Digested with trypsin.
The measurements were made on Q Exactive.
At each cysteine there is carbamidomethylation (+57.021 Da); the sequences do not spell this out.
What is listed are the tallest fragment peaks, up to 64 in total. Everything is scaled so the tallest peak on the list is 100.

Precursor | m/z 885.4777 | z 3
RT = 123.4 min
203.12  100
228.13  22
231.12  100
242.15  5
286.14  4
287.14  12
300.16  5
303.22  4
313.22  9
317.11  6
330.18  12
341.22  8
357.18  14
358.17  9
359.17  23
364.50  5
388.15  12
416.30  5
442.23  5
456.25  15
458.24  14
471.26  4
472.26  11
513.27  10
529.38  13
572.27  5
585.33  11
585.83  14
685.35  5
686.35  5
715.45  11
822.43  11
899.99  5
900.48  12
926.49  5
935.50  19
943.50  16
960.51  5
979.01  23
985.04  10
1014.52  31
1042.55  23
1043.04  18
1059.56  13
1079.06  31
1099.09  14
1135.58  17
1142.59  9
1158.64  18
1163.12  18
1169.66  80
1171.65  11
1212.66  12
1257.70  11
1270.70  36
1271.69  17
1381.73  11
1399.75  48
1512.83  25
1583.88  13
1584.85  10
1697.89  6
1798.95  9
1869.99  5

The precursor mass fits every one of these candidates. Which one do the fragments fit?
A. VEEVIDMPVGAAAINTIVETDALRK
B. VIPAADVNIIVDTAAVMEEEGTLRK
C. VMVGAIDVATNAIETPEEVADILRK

The answer is VMVGAIDVATNAIETPEEVADILRK, option C. For the b and y ions, the match counts are 4 for A, 2 for B and 24 for C.

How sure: secure, 99%
Ion assignments:
303.22 y2
416.30 y3
529.38 y4
715.45 y6
1169.66 y10
585.33 y10++
1270.70 y11
1399.75 y12
1512.83 y13
1583.88 y14
1798.95 y16
899.99 y16++
1869.99 y17
935.50 y17++
985.04 y18++
1042.55 y19++
1099.09 y20++
1163.12 y22++
1212.66 y23++
231.12 b2
330.18 b3
458.24 b5
686.35 b7
1142.59 b12
1381.73 y12-H2O
926.49 y17-H2O++
203.12 a2
228.13 internal VGA
242.15 internal GAI
286.14 internal DVA
287.14 internal ATN
300.16 internal AID
341.22 internal VGAI
357.18 internal GAID
358.17 internal ATNA
359.17 internal MVGA
585.83 y10++ isotope